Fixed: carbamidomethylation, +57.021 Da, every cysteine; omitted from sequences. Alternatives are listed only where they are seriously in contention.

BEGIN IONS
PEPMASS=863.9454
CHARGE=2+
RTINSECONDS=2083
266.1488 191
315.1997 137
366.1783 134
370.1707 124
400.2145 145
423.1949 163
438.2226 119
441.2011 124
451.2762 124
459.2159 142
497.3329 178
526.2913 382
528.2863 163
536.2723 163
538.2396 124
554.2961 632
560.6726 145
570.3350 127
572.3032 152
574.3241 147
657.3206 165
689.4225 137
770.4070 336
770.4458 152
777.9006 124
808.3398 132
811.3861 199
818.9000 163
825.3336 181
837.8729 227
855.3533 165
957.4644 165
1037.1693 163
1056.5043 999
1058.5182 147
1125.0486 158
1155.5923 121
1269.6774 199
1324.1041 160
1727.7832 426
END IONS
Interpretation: TASGAALVDGNPFPNAPK (very likely, 90%)
Mods: none; Calculated mass: 1725.8686 Da; Matched intensity: 42%; Cleavages seen: 7 of 17; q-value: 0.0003; Protein match: TonB-dependent receptor (CCNA_02048, A0A0H3C9P0); Residues: 606-623; Protein's organism: Caulobacter vibrioides; Residues the ladder does not order: T1-A2, S3-A6, D9-N11, P12-F13, P14-N15, A16-K18
Peak assignments:
- 1056.5043: y10
- 554.2961: b7-18
- 526.2913: y5
- 770.4070: y7
- 957.4644: b11
- 572.3032: b7
- 459.2159: b6
- 315.1997: y3
- 370.1707: b5-18
- 441.2011: b6-18
- 777.9006: y16^2+
- 1155.5923: y11

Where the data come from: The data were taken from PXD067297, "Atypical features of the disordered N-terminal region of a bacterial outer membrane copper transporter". Taxonomy: Caulobacter vibrioides NA1000. Sample conditions: strain: NA1000; medium: PYE. Proteins were cut into peptides with trypsin. Measurements were performed with timsTOF Pro as the instrument.